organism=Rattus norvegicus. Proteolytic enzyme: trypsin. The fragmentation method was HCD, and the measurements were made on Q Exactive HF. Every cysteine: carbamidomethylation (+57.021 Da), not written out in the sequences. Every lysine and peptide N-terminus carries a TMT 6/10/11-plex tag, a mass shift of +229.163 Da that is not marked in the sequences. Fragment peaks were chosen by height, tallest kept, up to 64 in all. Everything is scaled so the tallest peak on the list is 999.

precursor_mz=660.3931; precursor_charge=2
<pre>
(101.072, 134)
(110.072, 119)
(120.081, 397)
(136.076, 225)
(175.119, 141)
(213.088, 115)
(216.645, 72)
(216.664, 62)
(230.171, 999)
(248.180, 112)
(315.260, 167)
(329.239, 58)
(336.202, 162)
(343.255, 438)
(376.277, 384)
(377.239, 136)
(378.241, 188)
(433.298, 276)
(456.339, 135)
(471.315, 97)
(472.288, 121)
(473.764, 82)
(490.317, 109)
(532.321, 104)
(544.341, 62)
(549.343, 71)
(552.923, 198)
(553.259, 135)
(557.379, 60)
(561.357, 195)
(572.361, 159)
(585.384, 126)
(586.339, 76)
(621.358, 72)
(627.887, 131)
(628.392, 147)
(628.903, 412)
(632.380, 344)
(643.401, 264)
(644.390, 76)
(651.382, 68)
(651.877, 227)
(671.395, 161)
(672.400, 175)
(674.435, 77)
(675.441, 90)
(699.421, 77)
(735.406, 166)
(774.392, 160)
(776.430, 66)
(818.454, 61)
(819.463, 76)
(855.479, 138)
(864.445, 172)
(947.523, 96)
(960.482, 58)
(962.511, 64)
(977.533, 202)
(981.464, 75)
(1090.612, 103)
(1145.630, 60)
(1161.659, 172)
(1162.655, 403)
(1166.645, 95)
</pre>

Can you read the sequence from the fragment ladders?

The precursor m/z of 660.3931 at charge 2+ translates to a neutral mass of 1318.772 Da.

y series (read from the C-terminus; start 19.018, water plus a proton):
y1 376.277: +357.259 = K(+229.16)
y2 490.317: +114.040 = N
y3 621.358: +131.041 = M
y4 735.406: +114.048 = N
y5 864.445: +129.039 = E
y6 977.533: +113.088 = L/I
Beyond the last y ion, up to the whole peptide (MH+): 342.25 = L/I with the terminal +229.16

Take a proton (1.007) as the start and read the b series from the N-terminus:
b1 343.255: +342.248 = L/I with the terminal +229.16
b2 456.339: +113.084 = L/I
b3 585.384: +129.045 = E
b4 699.421: +114.037 = N
The whole peptide (MH+ - H2O) lies 602.35 above the last b ion, matching an open gap

Match: LLENMNK, calculated mass 1318.768 Da. The ladders do not distinguish L from I.

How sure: 99%
Marked peaks: 376.277 y1 | 490.317 y2 | 621.358 y3 | 735.406 y4 | 864.445 y5 | 977.533 y6 | 343.255 b1 | 456.339 b2 | 585.384 b3 | 699.421 b4 | 315.260 a1 | 557.379 a3 | 651.382 precursor-H2O(2+) | 651.877 precursor-NH3(2+) | 230.171 whole tag